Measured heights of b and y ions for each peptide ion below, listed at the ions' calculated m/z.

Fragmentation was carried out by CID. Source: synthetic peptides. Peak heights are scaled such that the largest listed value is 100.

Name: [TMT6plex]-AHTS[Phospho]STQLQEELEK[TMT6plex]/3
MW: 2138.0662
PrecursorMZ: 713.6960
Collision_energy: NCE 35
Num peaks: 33
301.207 6 b1
353.660 2 b4++
376.276 58 y1
397.176 2 b5++
438.266 5 b2
447.700 4 b6++
502.777 21 y6++
505.318 83 y2
511.729 20 b7++
539.314 4 b3
559.319 14 y7++
568.271 23 b8++
618.402 51 y3
623.348 13 y8++
632.300 61 b9++
673.872 17 y9++
696.822 67 b10++
706.312 8 b4
747.445 42 y4
761.343 100 b11++
793.344 4 b5
800.887 4 y11++
817.885 77 b12++
851.411 8 y12++
876.488 42 y5
882.406 67 b13++
894.392 2 b6
919.940 2 y13++
1004.546 17 y6
1022.451 6 b7
1117.630 6 y7
1135.535 15 b8
1263.593 3 b9

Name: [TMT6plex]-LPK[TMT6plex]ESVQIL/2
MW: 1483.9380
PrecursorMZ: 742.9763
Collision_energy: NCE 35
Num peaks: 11
343.254 13 b1
463.807 10 b4++
507.323 6 b5++
556.858 15 b6++
571.853 2 y8++
620.887 100 b7++
677.429 70 b8++
926.608 1 b4
1013.640 1 b5
1112.708 4 b6
1142.698 25 y8

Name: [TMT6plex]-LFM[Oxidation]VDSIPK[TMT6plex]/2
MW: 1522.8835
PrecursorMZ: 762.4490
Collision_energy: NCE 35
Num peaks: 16
343.254 13 b1
376.276 9 y1
444.274 4 y6++
473.328 100 y2
490.323 13 b2
586.413 6 y3
637.358 9 b3
673.445 61 y4
736.427 8 b4
788.472 23 y5
851.453 38 b5
887.540 10 y6
938.485 10 b6
1034.575 10 y7
1051.570 27 b7
1181.644 9 y8

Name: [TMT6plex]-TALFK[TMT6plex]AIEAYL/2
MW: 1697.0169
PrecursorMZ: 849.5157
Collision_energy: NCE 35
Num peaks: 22
331.218 4 b1
402.255 4 b2
510.336 8 b5++
515.339 5 b3
545.855 23 b6++
592.350 1 y8++
602.397 29 b7++
648.892 23 y9++
662.407 9 b4
666.918 75 b8++
679.366 2 y6
684.410 2 y10++
702.437 92 b9++
783.968 100 b10++
1019.665 3 b5
1036.624 3 y7
1090.703 3 b6
1183.692 5 y8
1203.786 3 b7
1296.776 2 y9
1332.829 1 b8
1367.814 3 y10

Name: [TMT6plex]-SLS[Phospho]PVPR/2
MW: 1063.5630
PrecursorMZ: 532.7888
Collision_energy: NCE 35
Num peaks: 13
175.119 16 y1
272.172 37 y2
317.202 3 b1
318.149 2 y5++
371.240 100 y3
374.691 2 y6++
430.286 3 b2
468.293 5 y4
597.285 39 b3
694.337 3 b4
748.375 2 y6
793.406 10 b5
890.459 6 b6